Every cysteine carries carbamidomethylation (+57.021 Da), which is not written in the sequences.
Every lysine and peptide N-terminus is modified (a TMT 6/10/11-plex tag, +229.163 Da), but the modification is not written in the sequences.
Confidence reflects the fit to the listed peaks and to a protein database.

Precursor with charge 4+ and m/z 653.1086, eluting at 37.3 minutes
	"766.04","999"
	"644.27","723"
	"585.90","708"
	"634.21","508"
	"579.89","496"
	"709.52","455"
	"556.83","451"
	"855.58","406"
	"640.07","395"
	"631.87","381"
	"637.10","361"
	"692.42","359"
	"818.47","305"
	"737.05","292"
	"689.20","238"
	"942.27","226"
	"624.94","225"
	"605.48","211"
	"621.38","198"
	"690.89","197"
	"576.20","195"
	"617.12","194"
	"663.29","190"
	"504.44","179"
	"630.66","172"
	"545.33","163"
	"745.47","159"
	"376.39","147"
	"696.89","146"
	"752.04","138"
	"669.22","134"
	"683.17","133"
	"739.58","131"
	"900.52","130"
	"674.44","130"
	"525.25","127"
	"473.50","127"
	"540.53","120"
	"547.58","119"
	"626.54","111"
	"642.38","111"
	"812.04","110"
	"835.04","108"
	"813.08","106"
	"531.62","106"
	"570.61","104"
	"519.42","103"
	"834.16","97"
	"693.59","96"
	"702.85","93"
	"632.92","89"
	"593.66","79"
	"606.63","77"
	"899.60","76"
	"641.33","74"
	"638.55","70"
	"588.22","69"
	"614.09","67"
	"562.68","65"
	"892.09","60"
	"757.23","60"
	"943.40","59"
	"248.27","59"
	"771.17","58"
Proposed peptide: LSDSNKENALHSYSTQK
Confidence: secure
Modified residues: only the fixed ones; Molecular formula: C104[13C]12H188N27[15N]3O37; Backbone bonds with an ion: 10 of 16; Source protein: TRIO and F-actin-binding protein (TRIOBP, Q9H2D6); Position in protein: 1897-1913; Protein's organism: Homo sapiens; Order taken from the database: L1-D3, S4-E7, N8-A9
Annotation: y1 at 376.39, y2 at 504.44, y7^2 at 540.53, b3 at 545.33, b11^3 at 556.83, b12^3 at 585.90, y3 at 605.48, y3 13C at 606.63, b7^2 at 617.12, b13^3 at 640.07, y14^3 or y10^2 at 689.20, y4 at 692.42, y4 13C at 693.59, b9^2 at 709.52, b10^2 at 766.04, y5 at 855.58

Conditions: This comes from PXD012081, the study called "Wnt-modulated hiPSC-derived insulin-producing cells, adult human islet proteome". The analysed material came from Homo sapiens. Sample conditions: run type: fraction series; material: hiPSC-derived pancreatic endocrine cells and adult pancreatic islets (mixed in TMT pool); extract: basic pH reversed-phase peptide fraction. Cleavage enzyme: trypsin. MS/MS on Orbitrap Fusion, fragmentation by CID. Fragments were measured at unit resolution, so match them within 0.5 m/z.